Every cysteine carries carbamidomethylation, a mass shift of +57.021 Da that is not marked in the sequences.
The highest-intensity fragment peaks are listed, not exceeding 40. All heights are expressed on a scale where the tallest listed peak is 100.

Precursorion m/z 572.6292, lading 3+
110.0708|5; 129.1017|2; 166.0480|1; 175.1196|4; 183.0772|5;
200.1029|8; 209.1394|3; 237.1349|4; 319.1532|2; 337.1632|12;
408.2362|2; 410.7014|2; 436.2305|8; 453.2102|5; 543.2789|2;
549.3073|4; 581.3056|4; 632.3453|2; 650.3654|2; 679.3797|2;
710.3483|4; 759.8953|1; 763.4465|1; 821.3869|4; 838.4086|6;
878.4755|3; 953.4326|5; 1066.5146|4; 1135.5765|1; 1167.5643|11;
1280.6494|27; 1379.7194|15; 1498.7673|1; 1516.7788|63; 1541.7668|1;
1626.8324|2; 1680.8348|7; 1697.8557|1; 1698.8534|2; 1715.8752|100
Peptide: AQHVITLDQEKYDR
Certainty: 0.99
Modified residues: none
Calculated monoisotopic mass: 1714.8638 Da
Mass error: +1.1 ppm
Share of listed intensity explained: 93%
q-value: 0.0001
Neutral mass: 1714.866 Da
Order not shown by the fragments: A1-Q2, Y12-D13
What each peak is:
ion	m/z
p	1715.8752
y12	1516.7788
y10	1280.6494
y11	1379.7194
b3	337.1632
y9	1167.5643
b2	200.1029
b4	436.2305
y6	838.4086
y7	953.4326
b2-NH3	183.0772
y3	453.2102
imm H	110.0708
internal-HV	237.1349
y6-NH3	821.3869
y4	581.3056
y1	175.1196
y8	1066.5146
y5	710.3483
b8	878.4755
internal-HV-CO	209.1394
b3-H2O	319.1532
b11 2+	632.3453
y13-H2O	1626.8324
a4	408.2362
b6	650.3654
y6-H2O 2+	410.7014
b13	1541.7668
y12-H2O	1498.7673
b7	763.4465
b10	1135.5765

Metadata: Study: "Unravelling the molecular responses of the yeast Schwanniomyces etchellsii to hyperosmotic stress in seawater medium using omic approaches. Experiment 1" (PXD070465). Proteolytic enzyme: trypsin. Acquired on TripleTOF 6600+.